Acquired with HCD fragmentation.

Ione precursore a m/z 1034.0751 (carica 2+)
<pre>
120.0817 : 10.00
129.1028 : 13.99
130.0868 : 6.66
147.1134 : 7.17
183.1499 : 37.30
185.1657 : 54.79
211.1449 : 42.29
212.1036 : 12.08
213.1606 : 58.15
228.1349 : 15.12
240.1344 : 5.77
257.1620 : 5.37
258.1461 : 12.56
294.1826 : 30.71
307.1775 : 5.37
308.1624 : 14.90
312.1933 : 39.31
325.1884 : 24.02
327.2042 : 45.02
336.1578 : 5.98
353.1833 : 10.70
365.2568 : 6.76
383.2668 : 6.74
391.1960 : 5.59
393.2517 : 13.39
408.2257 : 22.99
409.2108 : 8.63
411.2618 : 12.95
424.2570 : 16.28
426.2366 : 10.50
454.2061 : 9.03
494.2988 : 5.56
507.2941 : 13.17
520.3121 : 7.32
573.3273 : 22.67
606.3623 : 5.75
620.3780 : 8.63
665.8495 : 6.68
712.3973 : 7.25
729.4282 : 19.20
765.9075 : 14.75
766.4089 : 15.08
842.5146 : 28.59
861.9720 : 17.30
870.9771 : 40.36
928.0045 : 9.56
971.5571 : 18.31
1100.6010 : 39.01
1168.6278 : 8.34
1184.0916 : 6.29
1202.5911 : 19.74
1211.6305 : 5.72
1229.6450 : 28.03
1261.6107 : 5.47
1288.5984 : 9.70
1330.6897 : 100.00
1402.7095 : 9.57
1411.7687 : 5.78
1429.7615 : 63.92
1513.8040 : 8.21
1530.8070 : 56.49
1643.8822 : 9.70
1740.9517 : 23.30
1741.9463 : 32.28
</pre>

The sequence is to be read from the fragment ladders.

Precursor: m/z 1034.0751; charge: 2+; neutral mass: 2066.136 Da.

The y series goes from the C-terminus, and its starting value is water plus a proton (19.018):
y1 147.1134: +128.0956 = K
y(n) 573.3273: +426.2139 = a gap of unknown composition
y(n) 729.4282: +156.1009 = R
y(n) 842.5146: +113.0864 = L/I
y(n) 971.5571: +129.0425 = E
y(n) 1100.6010: +129.0439 = E
y(n) 1229.6450: +129.0440 = E
y(n) 1330.6897: +101.0447 = T
y(n) 1429.7615: +99.0718 = V
y(n) 1530.8070: +101.0455 = T
y(n) 1643.8822: +113.0752 = L/I
y(n) 1740.9517: +97.0695 = P
Subtracting the last y ion from MH+: 326.19 = a gap of unknown composition

Beginning at a proton (1.007), read the b ions from the N-terminus:
b2 213.1606: +212.1533 = a gap that may be L/I + V (this step gives no order)
b3 327.2042: +114.0436 = N
b4 424.2570: +97.0528 = P

The steps fix {212.1533}NPLTVTEEELR{426.2139}K, where a mass stands for residues that they leave open. Each L may be isoleucine.

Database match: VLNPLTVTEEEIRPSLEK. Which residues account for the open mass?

Gap 212.1533 -> VL (212.152)
Gap 426.2139 -> PSLE (426.211)
Calculated mass 2066.126 Da; observed 2066.136 Da.

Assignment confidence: very high, 99%
Peak assignments: 147.1134: y1, 573.3273: y5, 729.4282: y6, 842.5146: y7, 971.5571: y8, 1100.6010: y9, 1229.6450: y10, 1330.6897: y11, 665.8495: y11^2+, 1429.7615: y12, 1530.8070: y13, 765.9075: y13^2+, 1643.8822: y14, 1740.9517: y15, 870.9771: y15^2+, 928.0045: y16^2+, 213.1606: b2, 327.2042: b3, 424.2570: b4, 129.1028: y1-H2O, 130.0868: y1-NH3, 258.1461: y2-H2O, 712.3973: y6-NH3, 1211.6305: y10-H2O, 861.9720: y15-H2O^2+, 520.3121: b5-NH3, 620.3780: b6-H2O, 185.1657: a2, 183.1499: int. PL-CO, 211.1449: int. PL, 212.1036: int. NP, 228.1349: int. LN, 294.1826: int. PLT-H2O, 312.1933: int. PLT, 325.1884: int. LNP, 411.2618: int. PLTV, 426.2366: int. NPLT, 766.4089: y13^2+ 13C, 1741.9463: y15 13C